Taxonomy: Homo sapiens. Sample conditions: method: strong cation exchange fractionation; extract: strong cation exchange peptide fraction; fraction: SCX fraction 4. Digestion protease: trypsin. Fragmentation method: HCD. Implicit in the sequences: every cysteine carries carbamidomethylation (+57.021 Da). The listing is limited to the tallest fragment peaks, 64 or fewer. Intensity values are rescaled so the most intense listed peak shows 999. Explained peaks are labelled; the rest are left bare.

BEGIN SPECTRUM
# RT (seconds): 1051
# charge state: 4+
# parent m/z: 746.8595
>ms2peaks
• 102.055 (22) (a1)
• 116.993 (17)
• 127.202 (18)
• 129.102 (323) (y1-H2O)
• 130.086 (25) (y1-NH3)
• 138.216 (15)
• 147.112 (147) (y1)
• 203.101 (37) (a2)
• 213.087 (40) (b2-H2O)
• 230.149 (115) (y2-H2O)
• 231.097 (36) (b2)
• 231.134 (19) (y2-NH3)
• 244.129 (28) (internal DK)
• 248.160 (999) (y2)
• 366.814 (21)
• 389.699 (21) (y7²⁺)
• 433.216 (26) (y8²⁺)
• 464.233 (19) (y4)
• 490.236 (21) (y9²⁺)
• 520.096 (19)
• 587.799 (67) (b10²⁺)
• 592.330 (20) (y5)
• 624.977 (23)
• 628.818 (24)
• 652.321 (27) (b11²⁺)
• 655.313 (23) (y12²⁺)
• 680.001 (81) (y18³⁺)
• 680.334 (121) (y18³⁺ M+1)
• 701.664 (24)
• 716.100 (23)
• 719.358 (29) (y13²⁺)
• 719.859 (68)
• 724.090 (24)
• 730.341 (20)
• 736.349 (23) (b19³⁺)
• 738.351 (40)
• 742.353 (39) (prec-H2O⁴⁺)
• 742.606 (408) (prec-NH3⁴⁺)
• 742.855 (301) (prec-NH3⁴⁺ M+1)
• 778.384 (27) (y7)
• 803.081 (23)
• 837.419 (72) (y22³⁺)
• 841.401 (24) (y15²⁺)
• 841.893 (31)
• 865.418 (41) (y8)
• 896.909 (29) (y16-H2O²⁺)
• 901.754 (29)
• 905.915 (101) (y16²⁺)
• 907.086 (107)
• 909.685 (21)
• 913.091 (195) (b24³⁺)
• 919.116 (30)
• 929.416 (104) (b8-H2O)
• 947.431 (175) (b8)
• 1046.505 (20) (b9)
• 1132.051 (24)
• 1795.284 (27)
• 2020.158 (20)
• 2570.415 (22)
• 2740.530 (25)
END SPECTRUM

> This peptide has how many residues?
Its length is 26 residues.

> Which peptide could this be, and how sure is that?
- ETEDKKTDVKEEDKSKDNSGEKTDTK (almost certain, 99%)

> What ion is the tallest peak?
That peak, m/z 248.160, is y2: the last 2 residues (TK), charge 1+.

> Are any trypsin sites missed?
The peptide has 6, after K5, K6, K10, K14, K16 and K22.

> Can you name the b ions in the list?
b2, b8, b9, b10, b11, b19 and b24.

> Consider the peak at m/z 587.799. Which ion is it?
m/z 587.799 is labelled b10²⁺, which refers to the first 10 residues (ETEDKKTDVK), charge 2+.